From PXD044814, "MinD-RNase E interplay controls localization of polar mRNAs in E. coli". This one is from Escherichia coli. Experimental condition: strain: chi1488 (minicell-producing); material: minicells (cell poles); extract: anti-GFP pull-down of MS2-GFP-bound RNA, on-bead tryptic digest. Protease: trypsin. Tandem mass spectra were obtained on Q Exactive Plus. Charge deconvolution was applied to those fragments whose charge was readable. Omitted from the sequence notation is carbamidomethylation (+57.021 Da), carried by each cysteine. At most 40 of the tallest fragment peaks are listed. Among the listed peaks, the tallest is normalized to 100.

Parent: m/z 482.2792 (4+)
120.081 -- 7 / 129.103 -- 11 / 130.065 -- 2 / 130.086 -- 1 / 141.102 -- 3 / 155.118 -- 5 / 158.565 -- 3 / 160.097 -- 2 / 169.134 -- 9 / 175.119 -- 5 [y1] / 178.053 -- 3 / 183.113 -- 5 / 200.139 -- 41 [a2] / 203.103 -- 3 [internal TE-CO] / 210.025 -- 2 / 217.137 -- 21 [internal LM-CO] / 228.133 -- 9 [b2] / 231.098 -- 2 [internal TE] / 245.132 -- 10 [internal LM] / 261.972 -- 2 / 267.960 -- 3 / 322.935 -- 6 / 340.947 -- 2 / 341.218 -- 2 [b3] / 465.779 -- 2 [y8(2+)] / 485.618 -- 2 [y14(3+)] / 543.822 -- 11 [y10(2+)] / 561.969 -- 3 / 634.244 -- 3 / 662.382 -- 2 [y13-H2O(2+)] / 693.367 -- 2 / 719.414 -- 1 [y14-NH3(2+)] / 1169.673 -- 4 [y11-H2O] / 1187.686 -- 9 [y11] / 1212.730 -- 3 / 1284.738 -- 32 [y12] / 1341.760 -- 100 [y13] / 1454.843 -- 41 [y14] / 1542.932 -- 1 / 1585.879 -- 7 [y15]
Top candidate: NILMIGPTGVGKTEIARR (prob. 99%)
PTMs: none
Cleavages seen: 9 of 17
Protein: ATP-dependent protease ATPase subunit HslU (hslU, P0A6H6)
Observed mass: 1925.088 Da
Order not shown by the fragments: N1-I2, G9-V10, G11-R17